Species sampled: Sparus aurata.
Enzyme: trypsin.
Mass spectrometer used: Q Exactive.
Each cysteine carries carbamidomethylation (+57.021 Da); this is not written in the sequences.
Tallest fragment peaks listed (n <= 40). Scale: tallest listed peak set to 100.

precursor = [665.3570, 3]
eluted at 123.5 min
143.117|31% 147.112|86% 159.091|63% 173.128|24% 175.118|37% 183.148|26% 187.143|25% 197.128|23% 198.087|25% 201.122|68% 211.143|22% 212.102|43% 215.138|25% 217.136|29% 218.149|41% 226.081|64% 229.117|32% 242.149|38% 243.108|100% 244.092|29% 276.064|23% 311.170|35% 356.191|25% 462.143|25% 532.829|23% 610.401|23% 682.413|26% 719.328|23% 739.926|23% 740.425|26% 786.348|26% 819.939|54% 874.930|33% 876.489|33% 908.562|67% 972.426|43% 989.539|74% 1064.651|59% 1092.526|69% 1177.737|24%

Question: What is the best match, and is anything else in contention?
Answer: NQLCDWLGVPRPQVIAK
ID confidence: 99%

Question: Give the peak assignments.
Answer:
ion	m/z
y1	147.112
immonium W	159.091
int(VP)	197.128
y2-17	201.122
y2	218.149
b2-17	226.081
int(QL)	242.149
b2	243.108
int(CD)	276.064
b3	356.191
int(CDW)	462.143
y10^2	532.829
y12^2	682.413
y13^2	739.926
y13^2 M+1	740.425
y14^2	819.939
y15^2	876.489
y8	908.562
y10	1064.651
y11	1177.737

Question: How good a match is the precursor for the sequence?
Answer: m/z (calc) = 665.3595; error = -3.8 ppm.

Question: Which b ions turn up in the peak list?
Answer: b2 and b3.

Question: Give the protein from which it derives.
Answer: Tubulin-specific chaperone D (TBCD, A0A671Z015), residues 1174 to 1190.

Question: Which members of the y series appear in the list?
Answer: y1, y2, y8, y10, y11, y12, y13, y14 and y15.